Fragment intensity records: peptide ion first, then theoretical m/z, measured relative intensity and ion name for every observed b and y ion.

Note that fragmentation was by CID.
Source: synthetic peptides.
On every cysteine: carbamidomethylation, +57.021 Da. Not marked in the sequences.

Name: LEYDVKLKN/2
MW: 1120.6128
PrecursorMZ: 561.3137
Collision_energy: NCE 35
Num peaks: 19
243.13 571 b2
261.16 124 y2
301.21 23 y5^2+
374.24 95 y3
406.20 71 b3
431.24 29 b7^2+
440.25 716 y7^2+
495.29 248 b8^2+
502.33 221 y4
504.77 413 y8^2+
521.22 146 b4
601.40 321 y5
620.29 110 b5
716.43 291 y6
748.39 124 b6
861.47 341 b7
879.49 999 y7
989.57 95 b8
1008.54 51 y8

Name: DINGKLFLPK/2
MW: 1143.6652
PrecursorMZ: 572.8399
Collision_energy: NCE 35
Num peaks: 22
229.12 94 b2
244.17 485 y2
309.20 2 y5^2+
321.18 1 b6^2+
343.16 55 b3
357.25 119 y3
373.25 18 y6^2+
400.18 48 b4
401.76 31 y7^2+
458.78 999 y8^2+
499.79 27 b9^2+
504.32 134 y4
515.33 639 y9^2+
528.28 65 b5
617.40 266 y5
641.36 94 b6
745.50 102 y6
788.43 154 b7
802.52 359 y7
901.51 679 b8
916.56 491 y8
998.57 29 b9

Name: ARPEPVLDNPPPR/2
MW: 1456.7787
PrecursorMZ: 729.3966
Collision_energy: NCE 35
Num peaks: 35
228.15 48 b2
272.17 18 y2
325.20 13 b3
325.68 13 b6^2+
348.18 2 y6^2+
369.22 28 y3
382.23 6 b7^2+
404.72 1 y7^2+
439.74 3 b8^2+
454.24 157 b4
454.25 157 y8^2+
466.28 239 y4
496.76 7 b9^2+
502.78 41 y9^2+
545.29 12 b10^2+
551.29 5 b5
567.30 2 y10^2+
580.32 962 y5
593.81 7 b11^2+
615.83 38 y11^2+
642.34 8 b12^2+
650.36 23 b6
693.88 28 y12^2+
695.35 38 y6
763.45 22 b7
808.43 29 y7
878.47 999 b8
907.50 8 y8
992.52 240 b9
1004.55 348 y9
1089.57 31 b10
1133.59 9 y10
1186.62 3 b11
1230.65 305 y11
1283.67 12 b12

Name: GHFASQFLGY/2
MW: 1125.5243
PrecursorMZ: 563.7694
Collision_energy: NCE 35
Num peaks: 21
182.08 183 y1
195.09 7 b2
239.10 525 y2
250.62 1 b5^2+
314.65 2 b6^2+
342.16 15 b3
352.19 192 y3
388.18 32 b7^2+
413.19 65 b4
444.72 291 b8^2+
473.23 333 b9^2+
499.26 140 y4
500.23 72 b5
627.31 36 y5
628.28 152 b6
714.35 53 y6
775.35 310 b7
785.38 7 y7
888.44 999 b8
932.45 7 y8
945.46 430 b9

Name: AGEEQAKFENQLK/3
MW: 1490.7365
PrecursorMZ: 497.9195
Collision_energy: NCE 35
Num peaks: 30
147.11 6 y1
251.65 3 y4^2+
258.11 38 b3
260.20 10 y2
316.17 17 y5^2+
357.67 34 b7^2+
387.15 40 b4
388.26 11 y3
389.71 58 y6^2+
431.21 22 b8^2+
453.76 111 y7^2+
489.27 164 y8^2+
502.30 15 y4
515.21 21 b5
552.75 5 b10^2+
553.30 109 y9^2+
586.25 43 b6
616.78 31 b11^2+
617.82 463 y10^2+
631.34 53 y5
673.32 141 b12^2+
682.35 891 y11^2+
710.86 999 y12^2+
714.34 28 b7
778.41 78 y6
861.41 4 b8
906.50 2 y7
977.54 1 y8
990.45 1 b9
1104.50 1 b10

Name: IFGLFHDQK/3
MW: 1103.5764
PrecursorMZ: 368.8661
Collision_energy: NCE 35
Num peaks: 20
147.11 8 y1
261.16 139 b2
264.13 4 y4^2+
275.17 121 y2
318.18 4 b3
337.67 26 y5^2+
358.20 6 b6^2+
390.20 7 y3
394.21 9 y6^2+
415.71 238 b7^2+
422.72 971 y7^2+
431.27 3 b4
479.74 3 b8^2+
496.25 999 y8^2+
527.26 7 y4
578.33 1 b5
674.33 5 y5
715.39 1 b6
787.41 1 y6
830.42 1 b7

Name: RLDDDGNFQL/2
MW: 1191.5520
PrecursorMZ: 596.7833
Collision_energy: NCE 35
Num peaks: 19
260.16 115 y2
270.19 72 b2
308.14 2 b5^2+
385.22 43 b3
393.67 27 b7^2+
407.23 73 y3
467.21 550 b8^2+
500.25 36 b4
521.27 37 y4
531.24 999 b9^2+
578.29 573 y5
615.27 59 b5
672.29 21 b6
693.32 16 y6
786.34 388 b7
808.35 21 y7
923.37 25 y8
933.41 433 b8
1061.46 100 b9

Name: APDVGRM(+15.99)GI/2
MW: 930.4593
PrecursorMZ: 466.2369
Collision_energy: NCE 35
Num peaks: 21
132.10 1 y1
169.10 54 b2
189.12 7 y2
275.14 2 y5^2+
284.12 154 b3
324.68 8 y6^2+
336.16 24 y3
372.18 40 b7^2+
382.19 37 y7^2+
383.19 164 b4
400.69 106 b8^2+
430.72 999 y8^2+
440.21 12 b5
492.26 27 y4
549.28 495 y5
596.32 24 b6
648.35 229 y6
743.35 15 b7
763.38 277 y7
800.37 22 b8
860.43 12 y8